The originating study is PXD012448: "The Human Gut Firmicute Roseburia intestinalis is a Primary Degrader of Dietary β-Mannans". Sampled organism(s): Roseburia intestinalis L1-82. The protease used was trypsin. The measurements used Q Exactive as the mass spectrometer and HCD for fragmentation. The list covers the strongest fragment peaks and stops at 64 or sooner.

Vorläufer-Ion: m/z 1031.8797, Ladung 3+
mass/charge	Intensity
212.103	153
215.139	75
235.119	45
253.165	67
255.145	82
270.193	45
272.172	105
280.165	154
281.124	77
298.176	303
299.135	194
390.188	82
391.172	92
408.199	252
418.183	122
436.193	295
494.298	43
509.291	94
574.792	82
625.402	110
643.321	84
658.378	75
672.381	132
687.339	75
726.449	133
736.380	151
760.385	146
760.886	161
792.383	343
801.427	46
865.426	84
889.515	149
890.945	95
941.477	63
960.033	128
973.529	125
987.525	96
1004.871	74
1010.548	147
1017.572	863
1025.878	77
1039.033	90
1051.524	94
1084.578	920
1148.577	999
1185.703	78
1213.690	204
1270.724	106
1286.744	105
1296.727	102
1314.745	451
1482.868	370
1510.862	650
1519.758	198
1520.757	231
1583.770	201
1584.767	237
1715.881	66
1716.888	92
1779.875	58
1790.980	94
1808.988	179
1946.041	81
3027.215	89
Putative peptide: IREILTYQPVTPVPNSHPSVEGIFM[+15.9949]PR
Estimated probability: 99%
Runners-up: none found
Chemical formula: C140H221N37O40S
Monoisotopic mass: 3092.6117 Da
Precursor error: +1.8 ppm
Matched intensity: 89%
Bond coverage: 14 of 26
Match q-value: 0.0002
From protein: Stage 0 sporulation protein A homolog (cheV, C7G6V9)
Protein's organism: Roseburia intestinalis
Neutral mass: 3092.617 Da
Assignments: 212.103: int(PN) | 215.139: int(LT) | 235.119: int(HP) | 253.165: b2-NH3+ | 255.145: y2-NH3+ | 270.193: b2+ | 272.172: y2+ | 280.165: int(PVT-H2O) | 281.124: int(PNS-H2O) | 298.176: int(PVT) | 299.135: int(PNS) | 436.193: int(PNSH) | 494.298: int(PVTPV) | 509.291: b8++ | 574.792: y10++ | 625.402: b5+ | 643.321: y11++ | 672.381: y6-CH4SO+ | 726.449: b6+ | 736.380: y6+ | 760.385: y14-CH4SO++ | 760.886: y14-CH4SO++ isotope | 792.383: y14++ | 801.427: y7-CH4SO+ | 865.426: y7+ | 889.515: b7+ | 973.529: b17++ | 987.525: y9-CH4SO+ | 1010.548: precursor-CH4SO+++ | 1017.572: b8+ | 1025.878: precursor-H2O+++ | 1039.033: y19++ | 1051.524: y9+ | 1084.578: y10-CH4SO+ | 1148.577: y10+ | 1185.703: a10+ | 1213.690: b10+ | 1286.744: a11+ | 1296.727: b11-H2O+ | 1314.745: b11+ | 1482.868: a13+ | 1510.862: b13+ | 1519.758: y14-CH4SO+ | 1520.757: y14-CH4SO+ isotope | 1583.770: y14+ | 1584.767: y14+ isotope | 1715.881: y16-CH4SO+ | 1716.888: y16-CH4SO+ isotope | 1779.875: y16+ | 1790.980: b16-H2O+ | 1808.988: b16+ | 1946.041: b17+